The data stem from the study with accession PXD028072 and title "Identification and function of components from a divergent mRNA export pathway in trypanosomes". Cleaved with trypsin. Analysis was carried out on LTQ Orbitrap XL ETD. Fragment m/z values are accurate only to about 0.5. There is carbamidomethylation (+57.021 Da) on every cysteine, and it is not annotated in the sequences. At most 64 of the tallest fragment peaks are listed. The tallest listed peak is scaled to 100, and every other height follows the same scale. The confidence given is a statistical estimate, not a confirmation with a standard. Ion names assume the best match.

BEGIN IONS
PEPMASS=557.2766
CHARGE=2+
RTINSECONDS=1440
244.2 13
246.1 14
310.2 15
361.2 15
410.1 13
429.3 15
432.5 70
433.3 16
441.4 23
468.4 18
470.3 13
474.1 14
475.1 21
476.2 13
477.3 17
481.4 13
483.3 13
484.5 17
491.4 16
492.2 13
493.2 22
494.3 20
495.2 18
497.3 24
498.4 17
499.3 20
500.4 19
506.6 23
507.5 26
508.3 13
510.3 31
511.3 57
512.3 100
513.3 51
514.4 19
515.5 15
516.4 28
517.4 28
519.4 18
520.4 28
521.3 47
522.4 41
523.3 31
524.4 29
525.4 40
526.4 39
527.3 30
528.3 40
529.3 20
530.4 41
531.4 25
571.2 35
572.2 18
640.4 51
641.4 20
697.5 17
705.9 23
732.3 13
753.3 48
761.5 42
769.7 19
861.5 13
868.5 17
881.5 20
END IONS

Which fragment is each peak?
512.3 = y4, 640.4 = y5, 753.3 = y6, 441.4 = y7²⁺, 641.4 = y5+i, 881.5 = y7, 868.5 = b7, 361.2 = b3, 246.1 = y2

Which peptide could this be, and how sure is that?
TMQIQHEAR (confident)